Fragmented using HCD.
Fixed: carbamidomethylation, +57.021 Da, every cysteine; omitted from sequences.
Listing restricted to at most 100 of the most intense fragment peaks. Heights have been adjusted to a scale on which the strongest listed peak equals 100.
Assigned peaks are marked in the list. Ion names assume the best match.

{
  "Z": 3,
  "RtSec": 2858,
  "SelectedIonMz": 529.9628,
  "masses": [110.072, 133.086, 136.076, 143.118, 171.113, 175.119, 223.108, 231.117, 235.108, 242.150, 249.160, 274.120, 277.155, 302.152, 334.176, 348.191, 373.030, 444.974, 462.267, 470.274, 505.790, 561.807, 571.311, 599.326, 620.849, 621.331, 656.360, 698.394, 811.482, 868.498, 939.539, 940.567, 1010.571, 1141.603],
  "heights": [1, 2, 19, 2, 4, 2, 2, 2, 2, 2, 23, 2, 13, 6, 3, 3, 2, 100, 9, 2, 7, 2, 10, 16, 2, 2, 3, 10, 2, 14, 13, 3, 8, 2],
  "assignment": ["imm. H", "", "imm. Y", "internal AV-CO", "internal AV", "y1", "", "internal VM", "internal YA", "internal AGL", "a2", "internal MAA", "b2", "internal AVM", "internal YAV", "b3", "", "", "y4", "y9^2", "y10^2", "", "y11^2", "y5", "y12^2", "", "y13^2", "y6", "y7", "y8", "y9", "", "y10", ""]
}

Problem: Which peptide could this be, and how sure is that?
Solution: IYAVMAAGLVHSVTR
Reliability: secure
Alternatives: none

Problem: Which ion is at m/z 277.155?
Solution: m/z 277.155 is labelled b2, which refers to the first 2 residues (IY), charge 1+.

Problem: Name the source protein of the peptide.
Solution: Protein Wnt-16 (WNT16, Q9UBV4), residues 123 to 137.

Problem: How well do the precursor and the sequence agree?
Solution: The m/z calculates to 529.9607, so the error is +4.0 ppm.